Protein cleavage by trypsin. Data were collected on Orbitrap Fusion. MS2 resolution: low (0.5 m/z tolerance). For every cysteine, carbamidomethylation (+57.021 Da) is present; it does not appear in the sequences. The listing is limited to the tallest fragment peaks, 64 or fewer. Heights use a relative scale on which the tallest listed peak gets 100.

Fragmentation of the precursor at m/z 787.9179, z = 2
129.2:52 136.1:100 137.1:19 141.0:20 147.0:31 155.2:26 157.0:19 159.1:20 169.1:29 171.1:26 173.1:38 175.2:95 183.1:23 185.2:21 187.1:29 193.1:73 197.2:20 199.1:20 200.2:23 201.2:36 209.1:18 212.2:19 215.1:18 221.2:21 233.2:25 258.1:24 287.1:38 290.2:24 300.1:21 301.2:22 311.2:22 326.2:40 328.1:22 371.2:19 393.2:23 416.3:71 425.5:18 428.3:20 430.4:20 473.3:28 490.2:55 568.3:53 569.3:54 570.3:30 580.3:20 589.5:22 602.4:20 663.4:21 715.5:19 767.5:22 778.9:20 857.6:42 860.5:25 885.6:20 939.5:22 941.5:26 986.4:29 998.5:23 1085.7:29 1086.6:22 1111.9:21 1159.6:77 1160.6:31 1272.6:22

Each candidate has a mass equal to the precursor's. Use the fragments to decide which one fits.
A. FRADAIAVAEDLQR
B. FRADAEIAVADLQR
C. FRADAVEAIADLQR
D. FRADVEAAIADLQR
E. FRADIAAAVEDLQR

Option D: FRADVEAAIADLQR.

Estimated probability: 0.99
Interpreted peaks:
mz,ion
175.2,y1
287.1,b2-NH3
416.3,y3
473.3,b4-NH3
490.2,b4
580.3,b11++
589.5,b5
602.4,y5
715.5,y6
778.9,precursor-H2O++
857.6,y8
860.5,b8
986.4,y9
1085.7,y10
1086.6,y10 isotope
1159.6,b11
1160.6,b11 isotope
1272.6,b12